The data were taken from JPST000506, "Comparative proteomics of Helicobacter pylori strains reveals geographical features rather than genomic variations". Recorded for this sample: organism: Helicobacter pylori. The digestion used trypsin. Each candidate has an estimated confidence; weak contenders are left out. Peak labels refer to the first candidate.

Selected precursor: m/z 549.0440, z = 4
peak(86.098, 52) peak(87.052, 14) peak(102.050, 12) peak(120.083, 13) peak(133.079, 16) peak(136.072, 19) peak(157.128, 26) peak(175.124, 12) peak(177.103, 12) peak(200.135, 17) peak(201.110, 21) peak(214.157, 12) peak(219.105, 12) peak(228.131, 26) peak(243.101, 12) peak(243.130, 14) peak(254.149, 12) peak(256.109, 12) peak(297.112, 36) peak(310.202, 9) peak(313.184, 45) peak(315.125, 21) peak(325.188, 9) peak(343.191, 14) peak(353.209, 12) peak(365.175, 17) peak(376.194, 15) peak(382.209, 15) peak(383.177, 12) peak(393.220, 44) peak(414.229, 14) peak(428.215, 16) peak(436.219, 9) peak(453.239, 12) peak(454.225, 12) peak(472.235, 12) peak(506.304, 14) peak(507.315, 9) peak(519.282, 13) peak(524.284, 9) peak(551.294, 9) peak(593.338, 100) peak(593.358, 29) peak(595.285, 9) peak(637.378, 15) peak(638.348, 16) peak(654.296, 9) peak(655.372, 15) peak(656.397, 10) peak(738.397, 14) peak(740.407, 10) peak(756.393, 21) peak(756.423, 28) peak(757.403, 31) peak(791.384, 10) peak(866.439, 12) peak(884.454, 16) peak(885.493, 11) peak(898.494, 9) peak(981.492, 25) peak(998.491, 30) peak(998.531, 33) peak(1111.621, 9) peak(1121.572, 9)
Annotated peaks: 393.220 [y3 +FAR]; 506.304 [y4 +I]; 593.338 [y5 +S]; 756.393 [y6 +Y]; 884.454 [y7 +Q]; 998.491 [y8 +N]; 313.184 [b3 +AIQ]; 655.372 [b7]; 376.194 [y3-NH3]; 866.439 [y7-H2O]; 638.348 [b7-NH3]; 315.125 [int(EAN)]; 343.191 [int(LGTA)]; 86.098 [imm. L/I]; 136.072 [imm. Y]
Possible identities: {"AIQLGTAIEANINQYSIFAR": "45%", "AIQLGTAIEANINQYSLFAR": "45%"}
Mass alone cannot separate the I and L versions.
Neutral mass: 2192.147 Da